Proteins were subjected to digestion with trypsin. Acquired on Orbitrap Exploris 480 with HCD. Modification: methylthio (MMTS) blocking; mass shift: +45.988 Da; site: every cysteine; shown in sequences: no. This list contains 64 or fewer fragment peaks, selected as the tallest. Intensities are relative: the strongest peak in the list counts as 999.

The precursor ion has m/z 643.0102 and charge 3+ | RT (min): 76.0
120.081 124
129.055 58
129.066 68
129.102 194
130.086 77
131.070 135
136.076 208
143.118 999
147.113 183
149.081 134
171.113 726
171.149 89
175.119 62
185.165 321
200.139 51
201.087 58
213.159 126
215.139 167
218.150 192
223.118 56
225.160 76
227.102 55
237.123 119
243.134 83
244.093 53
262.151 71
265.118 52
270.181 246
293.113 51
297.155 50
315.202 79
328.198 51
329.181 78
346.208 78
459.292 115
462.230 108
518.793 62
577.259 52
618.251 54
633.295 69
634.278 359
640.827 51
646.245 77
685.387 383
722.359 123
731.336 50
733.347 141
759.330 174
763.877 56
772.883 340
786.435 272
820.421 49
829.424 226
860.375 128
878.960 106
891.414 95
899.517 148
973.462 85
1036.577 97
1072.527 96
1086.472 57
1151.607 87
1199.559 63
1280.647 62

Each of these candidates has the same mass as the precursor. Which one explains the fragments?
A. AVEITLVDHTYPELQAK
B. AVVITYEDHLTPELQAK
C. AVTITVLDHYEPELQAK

B fits best. The number of matched b and y ions is 7 for A, 18 for B and 7 for C.

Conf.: confident, 99%
Ions assigned: [(143.118, "a2+"), (171.113, "b2+"), (685.387, "y6+"), (772.883, "y13++"), (185.165, "VI-CO internal"), (786.435, "y7+"), (270.181, "b3+"), (829.424, "y14++"), (136.076, "Imm-Y"), (129.102, "y1-H2O+"), (218.150, "y2+"), (147.113, "y1+"), (215.139, "IT internal"), (899.517, "y8+"), (213.159, "VI internal"), (722.359, "y12++"), (237.123, "TY-CO internal"), (459.292, "y4+"), (878.960, "y15++"), (1036.577, "y9+"), (1151.607, "y10+"), (243.134, "EL internal"), (329.181, "y3-NH3+"), (346.208, "y3+"), (130.086, "y1-NH3+"), (1280.647, "y11+"), (518.793, "y9++"), (763.877, "y13-H2O++"), (227.102, "PE internal"), (265.118, "TY internal"), (200.139, "y2-H2O+"), (328.198, "y3-H2O+"), (640.827, "y11++"), (293.113, "YE internal"), (820.421, "y14-H2O++")]